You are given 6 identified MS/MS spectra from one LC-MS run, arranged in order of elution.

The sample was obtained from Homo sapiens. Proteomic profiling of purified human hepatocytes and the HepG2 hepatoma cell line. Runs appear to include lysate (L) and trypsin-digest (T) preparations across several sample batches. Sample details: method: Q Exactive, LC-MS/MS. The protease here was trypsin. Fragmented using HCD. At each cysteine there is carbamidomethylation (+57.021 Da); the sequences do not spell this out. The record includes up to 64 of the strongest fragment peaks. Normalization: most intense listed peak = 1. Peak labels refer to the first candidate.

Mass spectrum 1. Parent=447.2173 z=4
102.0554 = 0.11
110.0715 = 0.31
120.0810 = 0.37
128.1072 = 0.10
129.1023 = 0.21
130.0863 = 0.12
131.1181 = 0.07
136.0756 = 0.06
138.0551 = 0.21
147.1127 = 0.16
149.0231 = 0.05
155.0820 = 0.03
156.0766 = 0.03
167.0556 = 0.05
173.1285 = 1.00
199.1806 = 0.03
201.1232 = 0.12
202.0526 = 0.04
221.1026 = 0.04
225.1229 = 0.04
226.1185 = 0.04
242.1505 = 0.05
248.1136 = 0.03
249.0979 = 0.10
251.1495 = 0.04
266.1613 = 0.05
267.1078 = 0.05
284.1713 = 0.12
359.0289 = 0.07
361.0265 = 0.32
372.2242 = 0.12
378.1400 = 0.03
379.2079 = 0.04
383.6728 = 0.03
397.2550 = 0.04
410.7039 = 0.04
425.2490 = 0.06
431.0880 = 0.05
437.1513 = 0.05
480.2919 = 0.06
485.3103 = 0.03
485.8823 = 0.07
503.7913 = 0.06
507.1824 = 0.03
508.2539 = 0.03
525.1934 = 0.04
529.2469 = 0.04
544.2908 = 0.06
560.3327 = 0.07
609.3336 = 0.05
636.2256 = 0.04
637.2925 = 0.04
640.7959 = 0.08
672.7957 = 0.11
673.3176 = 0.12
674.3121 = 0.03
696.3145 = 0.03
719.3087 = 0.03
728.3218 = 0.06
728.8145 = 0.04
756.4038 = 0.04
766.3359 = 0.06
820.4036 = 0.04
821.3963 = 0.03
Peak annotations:
147.1127 y(1)+
284.1713 y(2)+
397.2550 y(3)+
544.2908 y(4)+
820.4036 y(6)+
410.7039 y(6)++
672.7957 y(10)++
529.2469 y(12)+++
201.1232 b(2)+
129.1023 y(1)-H2O+
130.0863 y(1)-NH3+
266.1613 y(2)-H2O+
480.2919 y(4)-CH4SO+
609.3336 y(5)-CH4SO+
756.4038 y(6)-CH4SO+
640.7959 y(10)-CH4SO++
173.1285 a(2)+
242.1505 IQ internal
249.0979 HE-H2O internal
251.1495 LH internal
267.1078 HE internal
379.2079 IQH internal
508.2539 IQHE internal
525.1934 HEEE internal
102.0554 immonium E
110.0715 immonium H
120.0810 immonium F
First choice: SIIQHEEEFEM[Oxidation]LHK
ID confidence: firm, 99%
Precursor error: -0.1 ppm | Bond coverage: 7 of 13

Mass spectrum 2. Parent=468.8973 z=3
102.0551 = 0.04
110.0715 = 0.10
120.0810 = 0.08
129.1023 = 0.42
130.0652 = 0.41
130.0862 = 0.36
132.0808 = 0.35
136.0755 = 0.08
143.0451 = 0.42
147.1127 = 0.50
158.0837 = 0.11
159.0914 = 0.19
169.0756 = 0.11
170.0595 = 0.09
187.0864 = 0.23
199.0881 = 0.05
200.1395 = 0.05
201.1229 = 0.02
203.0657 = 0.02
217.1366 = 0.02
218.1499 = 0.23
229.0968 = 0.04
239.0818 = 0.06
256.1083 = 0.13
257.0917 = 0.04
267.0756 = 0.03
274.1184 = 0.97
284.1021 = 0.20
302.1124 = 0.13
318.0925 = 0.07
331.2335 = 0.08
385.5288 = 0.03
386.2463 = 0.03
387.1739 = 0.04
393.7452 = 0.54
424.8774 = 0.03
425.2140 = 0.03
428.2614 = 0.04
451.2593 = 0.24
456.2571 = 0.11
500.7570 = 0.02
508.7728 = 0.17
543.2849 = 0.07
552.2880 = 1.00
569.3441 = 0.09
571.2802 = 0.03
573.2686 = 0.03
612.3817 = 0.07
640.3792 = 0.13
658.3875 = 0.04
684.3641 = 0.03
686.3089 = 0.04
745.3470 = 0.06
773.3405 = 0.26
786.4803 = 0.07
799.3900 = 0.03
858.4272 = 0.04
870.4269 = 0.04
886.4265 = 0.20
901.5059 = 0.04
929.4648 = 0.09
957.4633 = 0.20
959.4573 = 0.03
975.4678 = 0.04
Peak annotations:
147.1127 y(1)+
218.1499 y(2)+
331.2335 y(3)+
786.4803 y(7)+
393.7452 y(7)++
901.5059 y(8)+
451.2593 y(8)++
508.7728 y(9)++
552.2880 y(10)++
302.1124 b(2)+
129.1023 y(1)-H2O+
130.0862 y(1)-NH3+
200.1395 y(2)-H2O+
201.1229 y(2)-NH3+
543.2849 y(10)-H2O++
284.1021 b(2)-H2O+
274.1184 a(2)+
203.0657 SN[Deamidated] internal
318.0925 SN[Deamidated]D internal
456.2571 VRAE internal
102.0551 immonium E
159.0914 immonium W
First choice: DWSN[Deamidated]DVRAELAK
ID confidence: firm, 99%
Precursor error: +1.4 ppm | Bond coverage: 7 of 11

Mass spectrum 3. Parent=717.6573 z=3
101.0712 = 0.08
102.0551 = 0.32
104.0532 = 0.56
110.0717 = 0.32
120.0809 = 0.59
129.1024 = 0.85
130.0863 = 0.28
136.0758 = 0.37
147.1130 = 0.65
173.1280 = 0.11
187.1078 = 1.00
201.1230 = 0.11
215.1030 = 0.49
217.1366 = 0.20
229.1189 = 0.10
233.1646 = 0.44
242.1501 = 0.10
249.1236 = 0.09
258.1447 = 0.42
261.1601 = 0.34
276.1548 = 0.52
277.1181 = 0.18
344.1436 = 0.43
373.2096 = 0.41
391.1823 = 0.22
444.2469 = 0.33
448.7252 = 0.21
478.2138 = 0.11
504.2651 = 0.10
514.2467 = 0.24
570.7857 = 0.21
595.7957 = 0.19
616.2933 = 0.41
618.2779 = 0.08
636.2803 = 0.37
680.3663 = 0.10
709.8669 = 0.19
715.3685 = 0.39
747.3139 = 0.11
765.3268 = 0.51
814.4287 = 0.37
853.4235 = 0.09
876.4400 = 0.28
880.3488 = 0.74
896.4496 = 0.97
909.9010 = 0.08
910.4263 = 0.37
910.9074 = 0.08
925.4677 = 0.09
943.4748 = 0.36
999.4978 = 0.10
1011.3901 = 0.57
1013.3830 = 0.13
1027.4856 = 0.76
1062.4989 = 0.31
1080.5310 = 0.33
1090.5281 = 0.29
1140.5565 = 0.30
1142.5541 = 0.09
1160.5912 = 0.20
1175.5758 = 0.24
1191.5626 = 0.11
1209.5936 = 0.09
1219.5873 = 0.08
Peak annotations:
147.1130 y(1)+
276.1548 y(2)+
391.1823 y(3)+
478.2138 y(4)+
636.2803 y(6)+
765.3268 y(7)+
880.3488 y(8)+
1011.3901 y(9)+
680.3663 b(6)+
896.4496 b(8)+
448.7252 b(8)++
1027.4856 b(9)+
514.2467 b(9)++
1140.5565 b(10)+
570.7857 b(10)++
129.1024 y(1)-H2O+
130.0863 y(1)-NH3+
258.1447 y(2)-H2O+
618.2779 y(6)-H2O+
747.3139 y(7)-H2O+
102.0551 immonium E
104.0532 immonium M
First choice: TPRIPDSEMLMDEGTSDEK
ID confidence: firm, 99%
Precursor error: -0.3 ppm | Bond coverage: 11 of 18

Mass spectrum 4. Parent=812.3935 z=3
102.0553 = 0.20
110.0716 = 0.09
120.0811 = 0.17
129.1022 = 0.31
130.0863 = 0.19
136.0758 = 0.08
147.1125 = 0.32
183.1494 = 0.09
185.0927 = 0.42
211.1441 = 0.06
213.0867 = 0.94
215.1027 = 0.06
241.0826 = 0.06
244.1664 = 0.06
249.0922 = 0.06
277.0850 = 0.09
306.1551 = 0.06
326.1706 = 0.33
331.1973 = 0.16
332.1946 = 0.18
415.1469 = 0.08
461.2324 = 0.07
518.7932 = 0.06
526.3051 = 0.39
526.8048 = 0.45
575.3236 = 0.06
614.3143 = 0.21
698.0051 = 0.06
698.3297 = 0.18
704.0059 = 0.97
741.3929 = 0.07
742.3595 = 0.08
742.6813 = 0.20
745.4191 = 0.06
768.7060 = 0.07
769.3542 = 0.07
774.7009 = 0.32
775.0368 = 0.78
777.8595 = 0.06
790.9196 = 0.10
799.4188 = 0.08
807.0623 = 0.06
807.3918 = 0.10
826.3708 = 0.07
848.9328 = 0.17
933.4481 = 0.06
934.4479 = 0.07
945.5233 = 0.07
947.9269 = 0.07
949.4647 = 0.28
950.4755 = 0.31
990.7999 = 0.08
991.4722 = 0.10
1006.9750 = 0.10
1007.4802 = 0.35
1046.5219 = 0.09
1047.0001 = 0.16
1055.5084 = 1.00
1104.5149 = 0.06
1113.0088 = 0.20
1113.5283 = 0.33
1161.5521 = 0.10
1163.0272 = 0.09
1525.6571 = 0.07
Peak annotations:
147.1125 y(1)+
332.1946 y(3)+
461.2324 y(4)+
526.3051 y(9)++
741.3929 y(13)++
790.9196 y(14)++
949.4647 y(17)++
1006.9750 y(18)++
1055.5084 y(19)++
704.0059 y(19)+++
1113.0088 y(20)++
1161.5521 y(21)++
774.7009 y(21)+++
211.1441 b(2)+
326.1706 b(3)+
129.1022 y(1)-H2O+
130.0863 y(1)-NH3+
1047.0001 y(19)-NH3++
1104.5149 y(20)-NH3++
183.1494 a(2)+
415.1469 DPDS internal
102.0553 immonium E
110.0716 immonium H
526.8048 y(9)++ isotope
775.0368 y(21)+++ isotope
First choice: IPDPDSDDVSEVDARHIIENAK
ID confidence: firm, 99%
Precursor error: -1.0 ppm | Bond coverage: 11 of 21

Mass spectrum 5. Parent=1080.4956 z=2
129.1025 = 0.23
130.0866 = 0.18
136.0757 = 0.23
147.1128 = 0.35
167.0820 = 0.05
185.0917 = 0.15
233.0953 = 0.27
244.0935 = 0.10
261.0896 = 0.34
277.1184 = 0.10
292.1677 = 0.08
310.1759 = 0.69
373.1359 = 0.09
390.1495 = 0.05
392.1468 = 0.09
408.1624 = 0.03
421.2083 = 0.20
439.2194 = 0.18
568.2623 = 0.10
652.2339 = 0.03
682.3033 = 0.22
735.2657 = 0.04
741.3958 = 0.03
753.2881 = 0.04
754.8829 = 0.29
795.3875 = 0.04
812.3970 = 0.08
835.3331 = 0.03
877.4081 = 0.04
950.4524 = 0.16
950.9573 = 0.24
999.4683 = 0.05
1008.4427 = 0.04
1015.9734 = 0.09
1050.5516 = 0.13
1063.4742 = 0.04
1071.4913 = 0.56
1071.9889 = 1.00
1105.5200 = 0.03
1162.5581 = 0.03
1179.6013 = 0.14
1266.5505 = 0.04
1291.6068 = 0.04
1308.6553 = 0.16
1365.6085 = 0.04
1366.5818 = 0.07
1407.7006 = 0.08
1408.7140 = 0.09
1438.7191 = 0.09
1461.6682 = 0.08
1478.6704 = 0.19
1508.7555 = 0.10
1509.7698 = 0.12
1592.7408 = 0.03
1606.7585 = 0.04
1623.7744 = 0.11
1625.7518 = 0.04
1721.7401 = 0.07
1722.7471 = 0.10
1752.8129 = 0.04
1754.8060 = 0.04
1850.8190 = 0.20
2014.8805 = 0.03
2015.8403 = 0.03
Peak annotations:
147.1128 y(1)+
310.1759 y(2)+
439.2194 y(3)+
568.2623 y(4)+
682.3033 y(5)+
795.3875 y(6)+
1050.5516 y(8)+
1179.6013 y(9)+
1308.6553 y(10)+
1407.7006 y(11)+
1508.7555 y(12)+
754.8829 y(12)++
1623.7744 y(13)+
812.3970 y(13)++
1752.8129 y(14)+
950.4524 y(15)++
1015.9734 y(16)++
261.0896 b(2)+
408.1624 b(3)+
652.2339 b(5)+
753.2881 b(6)+
1266.5505 b(10)+
1365.6085 b(11)+
1478.6704 b(12)+
1592.7408 b(13)+
1721.7401 b(14)+
1850.8190 b(15)+
129.1025 y(1)-H2O+
130.0866 y(1)-NH3+
292.1677 y(2)-H2O+
421.2083 y(3)-H2O+
1162.5581 y(9)-NH3+
1291.6068 y(10)-NH3+
1606.7585 y(13)-NH3+
390.1495 b(3)-H2O+
735.2657 b(6)-H2O+
1461.6682 b(12)-NH3+
233.0953 a(2)+
1071.4913 prec-H2O++
1071.9889 prec-NH3++
244.0935 NE internal
277.1184 FE internal
373.1359 NEE internal
392.1468 FED internal
136.0757 immonium Y
950.9573 y(15)++ isotope
1408.7140 y(11)+ isotope
1509.7698 y(12)+ isotope
1722.7471 b(14)+ isotope
First choice: EMFEDTVEERVINEEYK
ID confidence: firm, 99%
Precursor error: +1.7 ppm | Bond coverage: 16 of 16

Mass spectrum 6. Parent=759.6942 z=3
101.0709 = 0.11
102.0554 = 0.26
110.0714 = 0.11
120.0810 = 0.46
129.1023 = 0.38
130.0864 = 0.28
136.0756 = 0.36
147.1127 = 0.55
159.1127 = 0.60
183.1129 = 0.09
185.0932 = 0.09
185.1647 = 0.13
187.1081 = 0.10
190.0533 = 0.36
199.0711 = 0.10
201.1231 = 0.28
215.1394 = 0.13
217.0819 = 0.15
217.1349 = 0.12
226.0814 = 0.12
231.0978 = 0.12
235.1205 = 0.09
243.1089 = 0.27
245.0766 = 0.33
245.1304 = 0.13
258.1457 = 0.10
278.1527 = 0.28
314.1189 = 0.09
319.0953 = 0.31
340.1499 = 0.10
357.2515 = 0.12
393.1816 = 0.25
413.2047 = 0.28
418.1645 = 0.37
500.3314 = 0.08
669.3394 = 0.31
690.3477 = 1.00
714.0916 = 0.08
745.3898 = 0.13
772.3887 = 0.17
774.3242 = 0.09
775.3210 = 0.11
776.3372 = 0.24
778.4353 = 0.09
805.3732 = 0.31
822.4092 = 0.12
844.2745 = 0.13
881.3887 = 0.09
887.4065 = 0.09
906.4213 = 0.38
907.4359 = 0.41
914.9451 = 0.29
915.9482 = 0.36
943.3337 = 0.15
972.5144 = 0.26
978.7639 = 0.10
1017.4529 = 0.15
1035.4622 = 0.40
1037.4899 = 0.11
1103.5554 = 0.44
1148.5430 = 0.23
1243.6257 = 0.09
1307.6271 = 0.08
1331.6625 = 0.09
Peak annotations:
147.1127 y(1)+
278.1527 y(2)+
393.1816 y(3)+
690.3477 y(6)+
805.3732 y(7)+
906.4213 y(8)+
1035.4622 y(9)+
1148.5430 y(10)+
245.0766 b(2)+
774.3242 b(7)+
887.4065 b(8)+
129.1023 y(1)-H2O+
130.0864 y(1)-NH3+
1017.4529 y(9)-H2O+
340.1499 b(3)-H2O+
102.0554 a(1)+
217.0819 a(2)+
413.2047 DPSL internal
101.0709 immonium Q
120.0810 immonium F
First choice: EDLN[Deamidated]GPFLNQLETDPSLDMK
ID confidence: good, 95%
Precursor error: +3.9 ppm | Bond coverage: 11 of 19